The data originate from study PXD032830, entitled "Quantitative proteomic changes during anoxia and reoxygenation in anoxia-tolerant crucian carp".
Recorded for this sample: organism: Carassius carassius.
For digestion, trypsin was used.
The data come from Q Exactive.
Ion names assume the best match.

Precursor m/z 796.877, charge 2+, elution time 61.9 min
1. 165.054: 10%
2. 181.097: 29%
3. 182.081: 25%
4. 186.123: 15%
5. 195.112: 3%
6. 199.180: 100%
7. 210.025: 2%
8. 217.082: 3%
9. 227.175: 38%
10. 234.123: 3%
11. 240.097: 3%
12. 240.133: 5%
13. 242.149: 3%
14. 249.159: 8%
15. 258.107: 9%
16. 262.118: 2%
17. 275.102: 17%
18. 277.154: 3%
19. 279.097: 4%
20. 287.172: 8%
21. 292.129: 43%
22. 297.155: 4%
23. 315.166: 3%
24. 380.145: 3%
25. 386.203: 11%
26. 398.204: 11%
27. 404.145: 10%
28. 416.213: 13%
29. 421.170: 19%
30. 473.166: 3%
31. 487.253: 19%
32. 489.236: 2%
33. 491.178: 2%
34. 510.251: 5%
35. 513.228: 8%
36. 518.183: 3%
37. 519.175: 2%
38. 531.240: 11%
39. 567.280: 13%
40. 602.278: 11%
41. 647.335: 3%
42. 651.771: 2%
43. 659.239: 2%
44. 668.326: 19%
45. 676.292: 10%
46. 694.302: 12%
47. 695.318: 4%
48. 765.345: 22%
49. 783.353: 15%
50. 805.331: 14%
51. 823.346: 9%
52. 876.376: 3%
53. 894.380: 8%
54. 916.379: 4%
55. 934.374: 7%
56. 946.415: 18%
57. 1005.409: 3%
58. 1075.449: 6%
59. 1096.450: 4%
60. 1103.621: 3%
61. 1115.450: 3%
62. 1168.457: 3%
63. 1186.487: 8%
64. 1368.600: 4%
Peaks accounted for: y(1) at 182.081, GK internal at 186.123, a(2) at 199.180, DT internal at 217.082, b(2) at 227.175, QE-H2O internal at 240.097, IY-CO internal at 249.159, QE internal at 258.107, IY internal at 277.154, YD internal at 279.097, TGK internal at 287.172, YQ internal at 292.129, GKE-H2O internal at 297.155, GKE internal at 315.166, YDT internal at 380.145, GKEA internal at 386.203, TGKE internal at 416.213, YQE internal at 421.170, y(4) at 510.251, y(5) at 567.280, b(5) at 647.335, y(6) at 668.326, y(7)-H2O at 765.345, y(7) at 783.353, y(8) at 946.415, y(9) at 1075.449, y(10)-NH3 at 1186.487
Suggested sequence: LIYQEYDTGKEAY (very strong, 99%)
Bonds covered: 8 of 12; Residues the ladder does not order: Y3-Q4, K10-A12